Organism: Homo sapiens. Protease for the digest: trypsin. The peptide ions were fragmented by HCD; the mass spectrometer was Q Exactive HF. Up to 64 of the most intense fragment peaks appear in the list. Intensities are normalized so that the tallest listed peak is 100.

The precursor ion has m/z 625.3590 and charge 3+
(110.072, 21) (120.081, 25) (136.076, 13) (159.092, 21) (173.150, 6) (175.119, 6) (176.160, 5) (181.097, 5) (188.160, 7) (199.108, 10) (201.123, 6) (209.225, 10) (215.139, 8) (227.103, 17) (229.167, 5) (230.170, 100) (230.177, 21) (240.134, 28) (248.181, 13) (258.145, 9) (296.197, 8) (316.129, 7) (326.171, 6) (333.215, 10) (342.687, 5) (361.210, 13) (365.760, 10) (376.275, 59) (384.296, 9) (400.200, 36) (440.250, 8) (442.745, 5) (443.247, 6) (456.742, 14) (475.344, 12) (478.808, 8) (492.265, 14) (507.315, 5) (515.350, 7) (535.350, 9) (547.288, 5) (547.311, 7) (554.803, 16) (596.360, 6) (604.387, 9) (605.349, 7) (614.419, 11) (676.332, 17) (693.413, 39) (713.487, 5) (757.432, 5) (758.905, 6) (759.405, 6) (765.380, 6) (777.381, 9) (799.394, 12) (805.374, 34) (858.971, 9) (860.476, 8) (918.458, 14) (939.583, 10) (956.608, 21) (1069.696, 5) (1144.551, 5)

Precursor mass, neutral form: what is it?
It is 1873.055 Da, since (m/z − 1.00728) × 3 gives that value.

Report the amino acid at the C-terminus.
Residue: lysine (K).

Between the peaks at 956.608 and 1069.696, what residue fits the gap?
The step is 113.088; leucine or isoleucine (L/I) has residue mass 113.084 and matches it.

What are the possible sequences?
[TMT6plex]-MWEELPEVVRK[TMT6plex] [99%]

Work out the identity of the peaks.
| m/z | ion |
|---|---|
| 159.092 | Imm-W |
| 230.170 | whole tag |
| 326.171 | int(PEV) |
| 333.215 | a1 |
| 361.210 | b1 |
| 365.760 | y4^2+ |
| 376.275 | y1 |
| 478.808 | y6^2+ |
| 515.350 | y2-17 |
| 535.350 | y7^2+ |
| 547.288 | b2 |
| 614.419 | y3-17 |
| 676.332 | b3 |
| 713.487 | y4-17 |
| 757.432 | y10^2+ |
| 777.381 | a4 |
| 805.374 | b4 |
| 918.458 | b5 |
| 939.583 | y6-17 |
| 956.608 | y6 |
| 1069.696 | y7 |
| 1144.551 | b7 |

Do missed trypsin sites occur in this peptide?
1, after R10.

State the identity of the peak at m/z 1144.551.
m/z 1144.551 is due to b7, that is, the first 7 residues (MWEELPE), charge 1+.